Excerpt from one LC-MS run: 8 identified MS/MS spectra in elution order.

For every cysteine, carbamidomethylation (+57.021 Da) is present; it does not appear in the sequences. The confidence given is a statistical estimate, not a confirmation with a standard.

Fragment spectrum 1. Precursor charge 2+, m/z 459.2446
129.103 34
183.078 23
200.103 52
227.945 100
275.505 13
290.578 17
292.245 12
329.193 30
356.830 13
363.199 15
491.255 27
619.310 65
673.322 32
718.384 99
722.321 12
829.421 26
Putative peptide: AQVQQSTR
Certainty: 0.99
Not ruled out: nothing close
Modifications: none
Bonds covered: 4 of 7
Protein's organism: Heterocephalus glaber
What each peak is:
129.103 34 unassigned
183.078 23 b2-17
200.103 52 b2
227.945 100 unassigned
275.505 13 unassigned
290.578 17 unassigned
292.245 12 unassigned
329.193 30 unassigned
356.830 13 unassigned
363.199 15 y3
491.255 27 y4
619.310 65 y5
673.322 32 unassigned
718.384 99 y6
722.321 12 unassigned
829.421 26 y7-17

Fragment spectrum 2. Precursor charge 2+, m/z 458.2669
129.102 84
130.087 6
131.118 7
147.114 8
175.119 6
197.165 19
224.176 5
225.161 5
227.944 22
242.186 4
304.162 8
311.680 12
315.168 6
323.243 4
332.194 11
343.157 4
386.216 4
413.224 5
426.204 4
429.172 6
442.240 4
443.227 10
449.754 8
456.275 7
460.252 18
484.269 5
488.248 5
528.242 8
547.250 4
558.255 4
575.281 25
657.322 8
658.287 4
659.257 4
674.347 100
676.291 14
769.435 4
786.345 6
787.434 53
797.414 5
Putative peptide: KIVDQNAK
Certainty: 0.99
Not ruled out: nothing close
Modifications: none
Bonds covered: 6 of 7
What each peak is:
129.102 84 y1-18
130.087 6 y1-17
131.118 7 unassigned
147.114 8 y1
175.119 6 unassigned
197.165 19 unassigned
224.176 5 b2-18
225.161 5 b2-17
227.944 22 unassigned
242.186 4 b2
304.162 8 unassigned
311.680 12 unassigned
315.168 6 y3-17
323.243 4 b3-18
332.194 11 y3
343.157 4 unassigned
386.216 4 unassigned
413.224 5 unassigned
426.204 4 unassigned
429.172 6 int. DQNA
442.240 4 y4-18
443.227 10 y4-17
449.754 8 precursor-17^2
456.275 7 b4
460.252 18 y4
484.269 5 unassigned
488.248 5 unassigned
528.242 8 unassigned
547.250 4 unassigned
558.255 4 y5-17
575.281 25 y5
657.322 8 y6-17
658.287 4 unassigned
659.257 4 unassigned
674.347 100 y6
676.291 14 unassigned
769.435 4 unassigned
786.345 6 unassigned
787.434 53 y7
797.414 5 unassigned

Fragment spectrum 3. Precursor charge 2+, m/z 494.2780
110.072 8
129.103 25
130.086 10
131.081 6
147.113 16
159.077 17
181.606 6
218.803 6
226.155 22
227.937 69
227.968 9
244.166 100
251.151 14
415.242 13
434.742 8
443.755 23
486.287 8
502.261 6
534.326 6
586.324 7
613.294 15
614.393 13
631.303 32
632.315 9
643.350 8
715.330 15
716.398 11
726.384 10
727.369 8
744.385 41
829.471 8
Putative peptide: TGSQKEIPK
Certainty: 0.99
Not ruled out: nothing close
Modifications: none
Bonds covered: 7 of 8
What each peak is:
110.072 8 unassigned
129.103 25 y1-18
130.086 10 y1-17
131.081 6 a2
147.113 16 y1
159.077 17 b2
181.606 6 unassigned
218.803 6 unassigned
226.155 22 y2-18
227.937 69 unassigned
227.968 9 unassigned
244.166 100 y2
251.151 14 unassigned
415.242 13 y7^2
434.742 8 y8-18^2
443.755 23 y8^2
486.287 8 y4
502.261 6 b5
534.326 6 unassigned
586.324 7 unassigned
613.294 15 b6-18
614.393 13 y5
631.303 32 b6
632.315 9 unassigned
643.350 8 unassigned
715.330 15 unassigned
716.398 11 a7
726.384 10 b7-18
727.369 8 b7-17
744.385 41 b7
829.471 8 y7

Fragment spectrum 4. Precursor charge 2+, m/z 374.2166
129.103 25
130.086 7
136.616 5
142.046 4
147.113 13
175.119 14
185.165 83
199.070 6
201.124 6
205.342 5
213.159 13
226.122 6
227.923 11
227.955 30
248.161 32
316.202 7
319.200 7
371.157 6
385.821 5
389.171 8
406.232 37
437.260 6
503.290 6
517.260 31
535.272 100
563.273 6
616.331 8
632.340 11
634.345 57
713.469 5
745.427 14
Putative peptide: LVESATK
Certainty: 0.99
Not ruled out: nothing close
Modifications: none
Bonds covered: 6 of 6
What each peak is:
129.103 25 y1-18
130.086 7 y1-17
136.616 5 unassigned
142.046 4 unassigned
147.113 13 y1
175.119 14 unassigned
185.165 83 a2
199.070 6 unassigned
201.124 6 unassigned
205.342 5 unassigned
213.159 13 b2
226.122 6 unassigned
227.923 11 unassigned
227.955 30 unassigned
248.161 32 y2
316.202 7 unassigned
319.200 7 y3
371.157 6 unassigned
385.821 5 unassigned
389.171 8 int. ESAT
406.232 37 y4
437.260 6 unassigned
503.290 6 unassigned
517.260 31 y5-18
535.272 100 y5
563.273 6 unassigned
616.331 8 y6-18
632.340 11 unassigned
634.345 57 y6
713.469 5 unassigned
745.427 14 unassigned

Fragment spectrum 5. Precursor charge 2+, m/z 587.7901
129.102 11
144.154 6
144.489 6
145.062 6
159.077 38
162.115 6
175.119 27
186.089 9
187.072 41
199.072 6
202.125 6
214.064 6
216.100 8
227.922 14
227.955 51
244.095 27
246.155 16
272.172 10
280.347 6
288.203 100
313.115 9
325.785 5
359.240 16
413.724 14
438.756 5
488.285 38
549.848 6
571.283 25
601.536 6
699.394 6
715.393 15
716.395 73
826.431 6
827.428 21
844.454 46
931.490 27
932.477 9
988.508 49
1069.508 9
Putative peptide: DAGSQEVEIAR
Certainty: 0.99
Not ruled out: nothing close
Modifications: none
Bonds covered: 8 of 10
What each peak is:
129.102 11 unassigned
144.154 6 unassigned
144.489 6 unassigned
145.062 6 int. GS
159.077 38 a2
162.115 6 unassigned
175.119 27 y1
186.089 9 unassigned
187.072 41 b2
199.072 6 unassigned
202.125 6 unassigned
214.064 6 unassigned
216.100 8 a3
227.922 14 unassigned
227.955 51 unassigned
244.095 27 b3
246.155 16 y2
272.172 10 unassigned
280.347 6 unassigned
288.203 100 unassigned
313.115 9 b4-18
325.785 5 unassigned
359.240 16 y3
413.724 14 y7-18^2
438.756 5 unassigned
488.285 38 y4
549.848 6 unassigned
571.283 25 unassigned
601.536 6 unassigned
699.394 6 unassigned
715.393 15 unassigned
716.395 73 y6
826.431 6 unassigned
827.428 21 y7-17
844.454 46 y7
931.490 27 y8
932.477 9 unassigned
988.508 49 y9
1069.508 9 unassigned

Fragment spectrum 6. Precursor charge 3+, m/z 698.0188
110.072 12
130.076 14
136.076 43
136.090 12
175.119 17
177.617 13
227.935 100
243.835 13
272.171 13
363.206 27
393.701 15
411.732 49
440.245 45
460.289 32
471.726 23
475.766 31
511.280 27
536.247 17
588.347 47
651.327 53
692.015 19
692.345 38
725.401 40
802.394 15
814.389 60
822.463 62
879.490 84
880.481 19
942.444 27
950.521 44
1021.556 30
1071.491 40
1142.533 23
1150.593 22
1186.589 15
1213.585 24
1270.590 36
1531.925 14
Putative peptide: FREFAYQEAAGPHQTLAR
Certainty: 0.99
Not ruled out: nothing close
Modifications: none
Bonds covered: 11 of 17
What each peak is:
110.072 12 H immonium
130.076 14 unassigned
136.076 43 Y immonium
136.090 12 unassigned
175.119 17 y1
177.617 13 unassigned
227.935 100 unassigned
243.835 13 unassigned
272.171 13 unassigned
363.206 27 y6^2
393.701 15 unassigned
411.732 49 y7^2
440.245 45 y8^2
460.289 32 y4
471.726 23 b7^2
475.766 31 y9^2
511.280 27 y10^2
536.247 17 b8^2
588.347 47 y5
651.327 53 b5
692.015 19 precursor-18^3
692.345 38 precursor-17^3
725.401 40 y6
802.394 15 unassigned
814.389 60 b6
822.463 62 y7
879.490 84 y8
880.481 19 unassigned
942.444 27 b7
950.521 44 y9
1021.556 30 y10
1071.491 40 b8
1142.533 23 b9
1150.593 22 y11
1186.589 15 unassigned
1213.585 24 b10
1270.590 36 b11
1531.925 14 unassigned

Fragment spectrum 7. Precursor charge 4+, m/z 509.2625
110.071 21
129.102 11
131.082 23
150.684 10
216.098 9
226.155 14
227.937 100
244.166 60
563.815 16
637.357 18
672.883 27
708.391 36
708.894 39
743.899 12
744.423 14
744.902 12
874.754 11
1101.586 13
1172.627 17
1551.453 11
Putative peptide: SAGACTAAAFLREFVTHPK
Certainty: 0.90
Not ruled out: nothing close
Modifications: only the fixed ones
Bonds covered: 5 of 18
Protein's organism: Heterocephalus glaber
What each peak is:
110.071 21 H immonium
129.102 11 y1-18
131.082 23 a2
150.684 10 unassigned
216.098 9 b3
226.155 14 y2-18
227.937 100 unassigned
244.166 60 y2
563.815 16 y9^2
637.357 18 y10^2
672.883 27 unassigned
708.391 36 y12^2
708.894 39 y12^2 13C
743.899 12 unassigned
744.423 14 unassigned
744.902 12 unassigned
874.754 11 unassigned
1101.586 13 unassigned
1172.627 17 unassigned
1551.453 11 unassigned

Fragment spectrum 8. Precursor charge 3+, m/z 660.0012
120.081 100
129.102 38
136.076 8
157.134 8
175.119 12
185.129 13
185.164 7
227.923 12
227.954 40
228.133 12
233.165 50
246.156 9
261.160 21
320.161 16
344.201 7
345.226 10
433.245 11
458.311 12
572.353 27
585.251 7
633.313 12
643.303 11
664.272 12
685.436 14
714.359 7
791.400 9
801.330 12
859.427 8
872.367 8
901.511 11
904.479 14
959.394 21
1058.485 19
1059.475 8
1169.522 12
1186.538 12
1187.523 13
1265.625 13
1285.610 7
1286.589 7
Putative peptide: FLTAFLVQVSAHCDQNK
Certainty: 0.99
Not ruled out: nothing close
Modifications: only the fixed ones
Bonds covered: 10 of 16
What each peak is:
120.081 100 F immonium
129.102 38 y1-18
136.076 8 unassigned
157.134 8 unassigned
175.119 12 unassigned
185.129 13 unassigned
185.164 7 unassigned
227.923 12 unassigned
227.954 40 unassigned
228.133 12 int. VQ
233.165 50 a2
246.156 9 unassigned
261.160 21 b2
320.161 16 int. TAF
344.201 7 b3-18
345.226 10 unassigned
433.245 11 b4
458.311 12 unassigned
572.353 27 unassigned
585.251 7 y10-17^2
633.313 12 unassigned
643.303 11 y11^2
664.272 12 y5
685.436 14 unassigned
714.359 7 unassigned
791.400 9 unassigned
801.330 12 y6
859.427 8 b15^2
872.367 8 y7
901.511 11 unassigned
904.479 14 unassigned
959.394 21 y8
1058.485 19 y9
1059.475 8 unassigned
1169.522 12 y10-17
1186.538 12 y10
1187.523 13 unassigned
1265.625 13 unassigned
1285.610 7 y11
1286.589 7 unassigned
Likely also present: KVLGDYDIKVEQAEFSELNLVAR (4+, m/z 659.86): y1 175.119, y2 246.156, y3 345.226, y4 458.311, y5 572.353, y6 685.436, b7 791.400, y8 901.511, b8 904.479

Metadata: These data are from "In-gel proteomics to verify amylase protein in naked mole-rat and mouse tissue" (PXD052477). Species in the dataset: Mus musculus and Heterocephalus glaber. The sample: extract: in-gel tryptic digest. Digestion was done with trypsin. For these measurements the instrument was Orbitrap Exploris 480 and fragmentation was done by HCD.